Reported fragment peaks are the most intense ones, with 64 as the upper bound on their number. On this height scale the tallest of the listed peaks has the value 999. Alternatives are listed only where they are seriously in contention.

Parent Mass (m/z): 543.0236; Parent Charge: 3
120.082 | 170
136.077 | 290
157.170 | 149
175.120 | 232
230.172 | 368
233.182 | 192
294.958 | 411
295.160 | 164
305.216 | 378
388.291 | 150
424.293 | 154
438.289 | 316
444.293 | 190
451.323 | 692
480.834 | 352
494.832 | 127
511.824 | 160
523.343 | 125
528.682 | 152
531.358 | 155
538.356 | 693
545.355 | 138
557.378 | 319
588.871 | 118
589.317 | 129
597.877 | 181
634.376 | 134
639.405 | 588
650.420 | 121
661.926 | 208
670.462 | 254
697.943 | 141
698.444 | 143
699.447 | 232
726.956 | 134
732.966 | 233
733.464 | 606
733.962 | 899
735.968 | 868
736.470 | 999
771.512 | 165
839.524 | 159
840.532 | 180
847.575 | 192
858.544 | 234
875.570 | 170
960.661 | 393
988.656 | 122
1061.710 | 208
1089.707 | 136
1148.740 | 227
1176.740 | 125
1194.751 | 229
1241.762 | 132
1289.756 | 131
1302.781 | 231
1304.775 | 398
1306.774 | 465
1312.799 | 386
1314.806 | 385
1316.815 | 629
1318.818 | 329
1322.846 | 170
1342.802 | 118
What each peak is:
y1 451.323
y2 538.356
y3 639.405
y5 839.524
b5 875.570
b5++ 438.289
b6 988.656
b6++ 494.832
b7 1089.707
b7++ 545.355
b8 1176.740
b8++ 588.871
y8-H2O 1148.740
b2-NH3 557.378
b3-NH3 670.462
b4-NH3 771.512
b5-NH3 858.544
a5 847.575
a6 960.661
a7 1061.710
intact tag 305.216
Possible identities:
* [TMTpro]-RLLTSITSK[TMTpro] (prob. 99%)
Modified residues: a TMTpro tag on the N-terminus and a TMTpro tag on K9
Molecular formula: C60[13C]14H133N15[15N]4O20
Calculated mass: 1626.0325 Da
Protein match: Anillin (Anln, Q8K298)
Position in protein: 906-914
Precursor neutral mass: 1626.049 Da
Stretches of unproven order: R1-T4

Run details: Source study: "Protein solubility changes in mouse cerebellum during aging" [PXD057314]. The sample comes from Mus musculus. The digest was prepared with trypsin. Note that the data were acquired on Orbitrap Exploris 480 with HCD fragmentation.